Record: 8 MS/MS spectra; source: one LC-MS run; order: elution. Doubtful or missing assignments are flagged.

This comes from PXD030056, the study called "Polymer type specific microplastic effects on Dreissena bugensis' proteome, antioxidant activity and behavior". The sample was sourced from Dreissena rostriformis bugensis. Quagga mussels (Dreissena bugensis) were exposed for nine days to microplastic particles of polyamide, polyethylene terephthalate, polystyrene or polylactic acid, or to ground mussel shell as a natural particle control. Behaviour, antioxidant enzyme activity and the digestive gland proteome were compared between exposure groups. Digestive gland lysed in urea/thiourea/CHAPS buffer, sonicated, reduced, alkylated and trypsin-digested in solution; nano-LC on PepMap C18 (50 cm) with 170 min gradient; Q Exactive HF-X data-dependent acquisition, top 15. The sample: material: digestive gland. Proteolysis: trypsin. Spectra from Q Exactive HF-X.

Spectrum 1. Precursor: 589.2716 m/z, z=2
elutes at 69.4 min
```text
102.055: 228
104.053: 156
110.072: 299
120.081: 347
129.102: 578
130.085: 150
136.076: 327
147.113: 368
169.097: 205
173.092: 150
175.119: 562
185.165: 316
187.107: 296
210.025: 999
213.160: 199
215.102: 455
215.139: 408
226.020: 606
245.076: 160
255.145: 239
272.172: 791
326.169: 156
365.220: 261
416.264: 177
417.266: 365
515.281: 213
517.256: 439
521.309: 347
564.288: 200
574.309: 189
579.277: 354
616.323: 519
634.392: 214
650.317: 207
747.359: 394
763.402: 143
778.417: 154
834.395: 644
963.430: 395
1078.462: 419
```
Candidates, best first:
- VDESMVNMPR	0.99
Labelled peaks:
102.055,imm. E
104.053,imm. M
175.119,y1
187.107,a2
215.102,b2
255.145,y2-NH3
272.172,y2
517.256,y4
616.323,y5
747.359,y6
834.395,y7
963.430,y8
1078.462,y9

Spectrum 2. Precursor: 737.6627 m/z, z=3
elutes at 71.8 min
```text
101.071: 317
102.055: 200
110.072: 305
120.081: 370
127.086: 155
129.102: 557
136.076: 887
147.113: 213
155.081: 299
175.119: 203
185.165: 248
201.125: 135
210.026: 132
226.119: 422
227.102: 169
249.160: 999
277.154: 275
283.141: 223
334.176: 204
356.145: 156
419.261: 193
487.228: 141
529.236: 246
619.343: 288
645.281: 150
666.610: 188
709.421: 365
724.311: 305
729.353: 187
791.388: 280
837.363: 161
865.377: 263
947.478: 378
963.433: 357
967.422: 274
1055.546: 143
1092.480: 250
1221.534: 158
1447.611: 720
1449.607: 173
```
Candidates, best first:
- IYGFGPQPEEEGDGDAESGKK via the M+1 peak	0.85
- IYGFGPQ[Deamidated]PEEEGDGDAESGKK	0.05
Either deamidation, or the instrument picked a heavier isotope.
Labelled peaks, taking the likeliest candidate:
101.071,imm. Q
102.055,imm. E
120.081,imm. F
127.086,internal GP-CO
129.102,y1-H2O
136.076,imm. Y
147.113,y1
155.081,internal GP
226.119,internal PQ
227.102,internal PE
249.160,a2
277.154,b2
283.141,internal GPQ
334.176,b3
356.145,internal PEE
419.261,y4
619.343,y6
645.281,y19+++
724.311,y14++
791.388,y8
865.377,y17++
963.433,y10
967.422,y19++
1092.480,y11
1447.611,y14

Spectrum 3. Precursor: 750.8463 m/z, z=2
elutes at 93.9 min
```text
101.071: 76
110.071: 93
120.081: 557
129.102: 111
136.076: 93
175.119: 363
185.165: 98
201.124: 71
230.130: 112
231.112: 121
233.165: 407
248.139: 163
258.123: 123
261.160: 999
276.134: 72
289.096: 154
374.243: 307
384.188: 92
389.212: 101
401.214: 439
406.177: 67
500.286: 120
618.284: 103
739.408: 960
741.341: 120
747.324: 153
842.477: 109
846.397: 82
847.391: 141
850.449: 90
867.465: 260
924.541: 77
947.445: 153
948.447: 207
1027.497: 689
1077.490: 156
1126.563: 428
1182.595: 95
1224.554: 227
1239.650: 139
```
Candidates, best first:
- QFFETVENDVDR via the M+2 peak	0.99
Labelled peaks:
101.071,a1
120.081,imm. F
175.119,y1
248.139,a2
258.123,b2-H2O
276.134,b2
389.212,y3
406.177,b3-NH3
618.284,y5
741.341,precursor-NH3++
747.324,y6
846.397,y7
947.445,y8
948.447,y8 isotope

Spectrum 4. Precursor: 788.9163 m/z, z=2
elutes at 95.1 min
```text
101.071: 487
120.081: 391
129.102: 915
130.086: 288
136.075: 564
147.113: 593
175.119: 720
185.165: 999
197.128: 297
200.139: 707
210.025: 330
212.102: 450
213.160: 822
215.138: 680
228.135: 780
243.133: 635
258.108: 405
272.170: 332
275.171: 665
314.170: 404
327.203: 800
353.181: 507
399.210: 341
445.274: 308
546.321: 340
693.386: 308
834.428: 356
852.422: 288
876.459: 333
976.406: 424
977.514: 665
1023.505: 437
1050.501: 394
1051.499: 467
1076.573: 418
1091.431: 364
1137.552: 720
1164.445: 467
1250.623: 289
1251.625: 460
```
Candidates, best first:
- ELQEVTTEALDTVK via the M+1 peak	0.85
Labelled peaks:
101.071,imm. Q
129.102,y1-H2O
130.086,y1-NH3
147.113,y1
215.138,a2
243.133,b2
314.170,internal EAL
353.181,b3-H2O
876.459,y8
977.514,y9
1076.573,y10

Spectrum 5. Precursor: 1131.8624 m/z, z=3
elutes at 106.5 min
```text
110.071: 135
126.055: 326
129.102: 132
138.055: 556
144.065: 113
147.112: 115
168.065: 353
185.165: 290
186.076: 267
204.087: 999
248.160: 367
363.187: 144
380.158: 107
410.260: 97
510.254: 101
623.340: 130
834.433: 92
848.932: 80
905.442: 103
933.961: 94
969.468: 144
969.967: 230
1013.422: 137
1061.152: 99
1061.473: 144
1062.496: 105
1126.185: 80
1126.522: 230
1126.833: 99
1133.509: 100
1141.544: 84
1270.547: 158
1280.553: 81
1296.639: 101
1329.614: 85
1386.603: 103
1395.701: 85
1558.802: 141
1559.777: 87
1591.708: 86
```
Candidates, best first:
- LVGGPSTNEGRVEVFHN[Deamidated]GVWGSVC[Carbamidomethyl]DDLFDTK via the M+1 peak	0.85
Labelled peaks:
110.071,imm. H
129.102,y1-H2O
147.112,y1
185.165,a2
248.160,y2
363.187,y3
510.254,y4
623.340,y5
1013.422,y8
1296.639,b13

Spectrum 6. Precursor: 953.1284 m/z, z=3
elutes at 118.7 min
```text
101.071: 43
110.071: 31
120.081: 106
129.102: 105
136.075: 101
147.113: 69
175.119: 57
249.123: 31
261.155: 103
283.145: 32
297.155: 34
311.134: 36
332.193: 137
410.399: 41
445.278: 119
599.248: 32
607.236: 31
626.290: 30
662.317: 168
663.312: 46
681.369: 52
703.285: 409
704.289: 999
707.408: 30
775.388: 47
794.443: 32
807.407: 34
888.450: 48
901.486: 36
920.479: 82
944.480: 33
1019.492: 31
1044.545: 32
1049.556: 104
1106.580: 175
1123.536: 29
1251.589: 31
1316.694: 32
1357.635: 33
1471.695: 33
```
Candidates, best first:
- KMALTDFLSDEAGN[Deamidated]QQGPGTSYVLANK via the M+1 peak	0.55
- KMALTDFLSDEAGNQ[Deamidated]QGPGTSYVLANK via the M+1 peak	0.15
- KMALTDFLSDEAGNQQ[Deamidated]GPGTSYVLANK via the M+1 peak	0.15
- KMALTDFLSDEAGNQQGPGTSYVLANK via the M+2 peak	0.05
Either deamidation, or the instrument picked a heavier isotope.
Labelled peaks, taking the likeliest candidate:
101.071,imm. Q
120.081,imm. F
129.102,y1-H2O
136.075,imm. Y
147.113,y1
261.155,y2
332.193,y3
445.278,y4
626.290,b11++
707.408,y6
794.443,y7
807.407,b7
920.479,b8
1049.556,y10
1106.580,y11
1251.589,b11

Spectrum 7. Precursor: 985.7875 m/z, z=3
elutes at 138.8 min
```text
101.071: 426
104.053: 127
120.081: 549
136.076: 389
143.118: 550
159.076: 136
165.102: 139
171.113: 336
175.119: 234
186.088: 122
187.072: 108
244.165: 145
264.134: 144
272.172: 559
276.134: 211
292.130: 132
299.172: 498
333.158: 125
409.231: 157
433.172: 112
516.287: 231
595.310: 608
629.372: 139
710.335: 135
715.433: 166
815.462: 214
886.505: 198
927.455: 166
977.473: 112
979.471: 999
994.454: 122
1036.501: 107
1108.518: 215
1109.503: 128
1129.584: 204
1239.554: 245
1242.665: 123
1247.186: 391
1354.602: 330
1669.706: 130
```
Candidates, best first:
- GIQYSAAVANFYSDIDMEPTADWHPR via the M+1 peak	0.90
Labelled peaks:
101.071,imm. Q
104.053,imm. M
120.081,imm. F
136.076,imm. Y
143.118,a2
159.076,internal SA
171.113,b2
175.119,y1
186.088,internal AN
187.072,internal AD
264.134,internal QY-CO
272.172,y2
292.130,internal QY
299.172,b3
333.158,internal ANF
409.231,y3
595.310,y4
710.335,y5
979.471,y8
1108.518,y9
1239.554,y10
1354.602,y11
1669.706,y14

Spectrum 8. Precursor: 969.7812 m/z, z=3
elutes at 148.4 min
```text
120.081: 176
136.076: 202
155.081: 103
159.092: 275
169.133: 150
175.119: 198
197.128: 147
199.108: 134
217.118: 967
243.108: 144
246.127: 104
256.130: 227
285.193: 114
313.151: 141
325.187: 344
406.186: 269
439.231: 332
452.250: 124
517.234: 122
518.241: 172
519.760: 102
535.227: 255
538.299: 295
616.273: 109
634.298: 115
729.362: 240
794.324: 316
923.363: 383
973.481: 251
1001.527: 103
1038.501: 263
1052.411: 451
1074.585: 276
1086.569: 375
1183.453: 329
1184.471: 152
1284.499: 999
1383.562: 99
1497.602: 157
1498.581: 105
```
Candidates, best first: no reliable match